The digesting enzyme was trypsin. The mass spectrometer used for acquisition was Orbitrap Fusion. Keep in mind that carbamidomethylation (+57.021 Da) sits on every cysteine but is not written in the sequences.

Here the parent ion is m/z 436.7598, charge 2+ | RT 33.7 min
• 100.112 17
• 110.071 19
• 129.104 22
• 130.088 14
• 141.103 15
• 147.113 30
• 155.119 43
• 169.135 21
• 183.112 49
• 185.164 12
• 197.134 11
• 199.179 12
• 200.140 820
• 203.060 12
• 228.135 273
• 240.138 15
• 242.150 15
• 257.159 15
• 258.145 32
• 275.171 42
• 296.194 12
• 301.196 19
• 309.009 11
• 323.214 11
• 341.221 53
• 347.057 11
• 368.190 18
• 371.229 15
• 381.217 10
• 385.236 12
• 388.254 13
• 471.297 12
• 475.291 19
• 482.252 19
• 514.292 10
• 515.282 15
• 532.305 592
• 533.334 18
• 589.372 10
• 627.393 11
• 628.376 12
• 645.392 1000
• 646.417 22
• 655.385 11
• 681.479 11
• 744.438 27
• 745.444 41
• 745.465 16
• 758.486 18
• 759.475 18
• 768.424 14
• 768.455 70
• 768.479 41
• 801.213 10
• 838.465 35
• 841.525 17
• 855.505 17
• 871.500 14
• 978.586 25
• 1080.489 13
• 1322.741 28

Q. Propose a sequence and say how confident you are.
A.
* NLLGSLQK (high)

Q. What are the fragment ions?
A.
130.09 y1-NH3
147.11 y1
200.14 a2
228.14 b2
242.15 internal LQ
257.16 y2-H2O
258.15 y2-NH3
275.17 y2
323.21 b3-H2O
341.22 b3
371.23 y3-NH3
381.22 b4-NH3
388.25 y3
475.29 y4
514.29 y5-H2O
515.28 y5-NH3
532.31 y5
627.39 y6-H2O
628.38 y6-NH3
645.39 y6
758.49 y7

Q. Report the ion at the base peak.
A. The ion y6 accounts for m/z 645.392: the last 6 residues (LGSLQK), charge 1+.

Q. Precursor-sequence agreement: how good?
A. With a calculated m/z of 436.7636, the error comes to -8.8 ppm.

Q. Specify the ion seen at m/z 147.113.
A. m/z 147.113 = y1; the last residue (K), charge 1+.

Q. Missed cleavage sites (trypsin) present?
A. None were missed.